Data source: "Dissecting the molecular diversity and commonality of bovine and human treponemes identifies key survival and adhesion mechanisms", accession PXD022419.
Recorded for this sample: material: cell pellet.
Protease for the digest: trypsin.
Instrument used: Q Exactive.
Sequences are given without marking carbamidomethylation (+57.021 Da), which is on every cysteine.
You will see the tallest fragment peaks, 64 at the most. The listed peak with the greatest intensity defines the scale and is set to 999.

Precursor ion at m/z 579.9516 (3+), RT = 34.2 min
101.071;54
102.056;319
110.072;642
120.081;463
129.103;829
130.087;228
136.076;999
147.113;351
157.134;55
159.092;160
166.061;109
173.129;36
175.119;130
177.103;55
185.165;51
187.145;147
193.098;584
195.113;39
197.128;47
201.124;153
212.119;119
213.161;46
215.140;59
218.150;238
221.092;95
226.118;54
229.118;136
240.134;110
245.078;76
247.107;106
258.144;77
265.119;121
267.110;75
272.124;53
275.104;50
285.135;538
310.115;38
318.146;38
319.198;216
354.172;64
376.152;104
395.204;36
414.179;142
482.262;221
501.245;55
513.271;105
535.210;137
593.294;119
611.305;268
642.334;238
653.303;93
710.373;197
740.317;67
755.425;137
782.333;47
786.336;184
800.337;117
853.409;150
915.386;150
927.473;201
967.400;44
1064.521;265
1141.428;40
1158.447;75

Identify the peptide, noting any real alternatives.
FHEKEDELVEYTAK - firm, 99%

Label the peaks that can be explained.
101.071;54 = unknown
102.056;319 = imm. E
110.072;642 = imm. H
120.081;463 = imm. F
129.103;829 = y1-H2O
130.087;228 = y1-NH3
136.076;999 = imm. Y
147.113;351 = y1
157.134;55 = unknown
159.092;160 = unknown
166.061;109 = unknown
173.129;36 = unknown
175.119;130 = unknown
177.103;55 = unknown
185.165;51 = internal-LV-CO
187.145;147 = unknown
193.098;584 = unknown
195.113;39 = unknown
197.128;47 = unknown
201.124;153 = y2-NH3
212.119;119 = unknown
213.161;46 = internal-LV
215.140;59 = unknown
218.150;238 = y2
221.092;95 = unknown
226.118;54 = unknown
229.118;136 = internal-VE
240.134;110 = internal-EK-H2O
245.078;76 = internal-ED
247.107;106 = internal-YT-H2O
258.144;77 = internal-EK
265.119;121 = internal-YT
267.110;75 = internal-HE
272.124;53 = unknown
275.104;50 = unknown
285.135;538 = b2
310.115;38 = unknown
318.146;38 = unknown
319.198;216 = y3
354.172;64 = unknown
376.152;104 = unknown
395.204;36 = internal-HEK
414.179;142 = b3
482.262;221 = y4
501.245;55 = unknown
513.271;105 = unknown
535.210;137 = unknown
593.294;119 = y5-H2O
611.305;268 = y5
642.334;238 = unknown
653.303;93 = b5-H2O
710.373;197 = y6
740.317;67 = unknown
755.425;137 = unknown
782.333;47 = unknown
786.336;184 = b6
800.337;117 = unknown
853.409;150 = unknown
915.386;150 = b7
927.473;201 = unknown
967.400;44 = unknown
1064.521;265 = unknown
1141.428;40 = unknown
1158.447;75 = unknown

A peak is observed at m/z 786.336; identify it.
At m/z 786.336: b6, corresponding to the first 6 residues (FHEKED), charge 1+.

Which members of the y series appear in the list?
y1, y2, y3, y4, y5 and y6.

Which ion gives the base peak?
The peak at m/z 136.076 comes from imm. Y, that is, the immonium ion of tyrosine.